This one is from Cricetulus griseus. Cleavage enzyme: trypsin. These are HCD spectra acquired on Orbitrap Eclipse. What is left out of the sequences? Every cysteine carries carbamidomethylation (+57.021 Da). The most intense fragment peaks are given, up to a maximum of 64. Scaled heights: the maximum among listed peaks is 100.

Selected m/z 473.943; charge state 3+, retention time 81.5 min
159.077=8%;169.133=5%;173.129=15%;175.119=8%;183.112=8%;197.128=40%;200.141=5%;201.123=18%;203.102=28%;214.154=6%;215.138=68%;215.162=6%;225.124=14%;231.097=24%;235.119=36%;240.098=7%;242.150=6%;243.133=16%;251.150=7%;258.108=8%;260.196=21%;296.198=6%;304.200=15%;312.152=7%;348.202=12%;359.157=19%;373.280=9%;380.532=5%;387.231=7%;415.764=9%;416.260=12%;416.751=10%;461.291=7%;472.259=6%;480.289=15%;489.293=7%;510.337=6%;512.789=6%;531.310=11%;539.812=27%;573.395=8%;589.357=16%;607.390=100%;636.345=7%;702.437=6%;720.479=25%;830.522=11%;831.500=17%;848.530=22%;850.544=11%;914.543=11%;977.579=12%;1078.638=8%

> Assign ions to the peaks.
260.196 is y2, 373.280 is y3, 510.337 is y4, 607.390 is y5, 304.200 is y5^2, 720.479 is y6, 848.530 is y7, 977.579 is y8, 489.293 is y8^2, 1078.638 is y9, 539.812 is y9^2, 589.357 is y10^2, 243.133 is b2, 831.500 is y7-NH3, 416.260 is y7-NH3^2, 480.289 is y8-H2O^2, 531.310 is y9-NH3^2, 225.124 is b2-H2O, 215.138 is a2, 173.129 is int. VT-CO, 183.112 is int. VT-H2O, 201.123 is int. VT, 203.102 is int. TE-CO, 214.154 is int. QL-CO, 231.097 is int. TE, 235.119 is int. PH, 240.098 is int. EQ-H2O, 242.150 is int. QL, 251.150 is int. HL, 258.108 is int. EQ, 348.202 is int. LPH, 359.157 is int. TEQ

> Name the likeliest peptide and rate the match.
* ELVTEQLPHLLK (prob. 99%)

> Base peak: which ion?
That's y5 at m/z 607.390, in other words the last 5 residues (PHLLK), charge 1+.

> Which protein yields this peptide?
Protein S100-A13 (H671_1g1490, A0A061IR84), residues 40 to 51; number of other genes with the same peptide: 1.

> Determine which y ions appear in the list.
y2, y3, y4, y5, y6, y7, y8, y9 and y10.

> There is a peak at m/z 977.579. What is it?
The ion y8 gives the peak at m/z 977.579; it corresponds to the last 8 residues (EQLPHLLK), charge 1+.